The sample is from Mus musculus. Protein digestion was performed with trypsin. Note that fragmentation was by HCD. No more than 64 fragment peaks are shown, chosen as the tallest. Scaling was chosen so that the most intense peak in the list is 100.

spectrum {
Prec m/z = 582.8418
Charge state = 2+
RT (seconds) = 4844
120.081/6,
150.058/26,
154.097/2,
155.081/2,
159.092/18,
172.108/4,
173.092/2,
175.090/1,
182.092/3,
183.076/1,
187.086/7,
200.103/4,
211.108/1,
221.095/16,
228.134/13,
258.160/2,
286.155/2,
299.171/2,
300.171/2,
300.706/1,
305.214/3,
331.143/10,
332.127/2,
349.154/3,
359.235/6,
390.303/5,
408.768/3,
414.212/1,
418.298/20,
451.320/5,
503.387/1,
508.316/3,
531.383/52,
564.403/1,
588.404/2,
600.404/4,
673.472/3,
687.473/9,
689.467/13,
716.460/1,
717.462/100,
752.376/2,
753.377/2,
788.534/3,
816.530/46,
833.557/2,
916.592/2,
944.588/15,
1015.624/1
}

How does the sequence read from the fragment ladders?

Since the precursor at m/z 582.8418 has charge 2+, its neutral mass is 1163.669 Da.

Beginning at water plus a proton (19.018), read the y ions from the C-terminus:
y1 150.058: +131.040 = M
y2 221.095: +71.037 = A
y3 349.154: +128.059 = Q
The gap from the last y ion to the whole peptide (MH+) is 815.52, which corresponds to a stretch that the mass alone does not identify

Stepping through the b ions from the N-terminus, beginning from a proton (1.007):
b1 418.298: +417.291 = L/I with the terminal +304.21
b2 531.383: +113.085 = L/I
b3 717.462: +186.079 = W
b4 816.530: +99.068 = V
b5 944.588: +128.058 = Q
b6 1015.624: +71.036 = A
Taking water and the last b ion from MH+ leaves 131.04 = M

The peptide assignment is (+304.21)-ILWVQAM, for which the calculated mass is 1163.670 Da. Telling L from I takes more than these masses.

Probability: 99%
Assigned peaks:
m/z 150.058: y1
m/z 159.092: imm(W)
m/z 172.108: internal QA-CO
m/z 200.103: internal QA
m/z 221.095: y2
m/z 228.134: internal VQ
m/z 258.160: internal WV-CO
m/z 286.155: internal WV
m/z 299.171: internal VQA
m/z 300.171: internal LW
m/z 305.214: whole tag
m/z 331.143: y3-H2O
m/z 332.127: y3-NH3
m/z 349.154: y3
m/z 390.303: a1
m/z 414.212: internal WVQ
m/z 418.298: b1
m/z 503.387: a2
m/z 531.383: b2
m/z 689.467: a3
m/z 717.462: b3
m/z 788.534: a4
m/z 816.530: b4
m/z 916.592: a5
m/z 944.588: b5
m/z 1015.624: b6